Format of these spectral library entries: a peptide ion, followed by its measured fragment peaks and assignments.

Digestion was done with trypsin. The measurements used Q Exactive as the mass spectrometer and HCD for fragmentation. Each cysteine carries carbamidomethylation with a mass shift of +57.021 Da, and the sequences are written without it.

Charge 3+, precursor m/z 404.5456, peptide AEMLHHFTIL
86.097,100 immonium L/I
96.770,5
96.777,4
102.055,4 immonium E
104.053,7 immonium M
110.071,5 immonium H
120.080,16 immonium F
127.086,3
132.101,44 y1
155.080,5
173.091,18 a2
175.118,1
187.143,1
201.086,17 b2
217.136,1
219.093,1
245.185,1 y2
275.123,1 internal HH
332.125,5 b3
352.462,1
360.165,3 b6++
368.168,2 internal HFT-H2O
375.179,4
382.189,1 internal MLH
384.185,4
386.181,1 internal HFT
419.703,9
430.692,1
433.700,5 b7++
439.700,2
457.210,2
461.220,2
461.717,2
462.219,5
470.734,1
475.218,20 b8-H2O++
484.225,11 b8++
491.250,1
505.232,2
517.758,2
519.243,2 internal MLHH
523.304,1
526.766,1
582.264,4 b5
618.305,4
620.285,1
636.324,2
666.309,1
691.322,2
719.324,9 b6
721.329,1
749.351,7
767.351,3
866.397,2 b7
878.388,2
923.406,1
949.419,7 b8-H2O
967.433,4 b8
1071.792,1
Estimated probability: 99%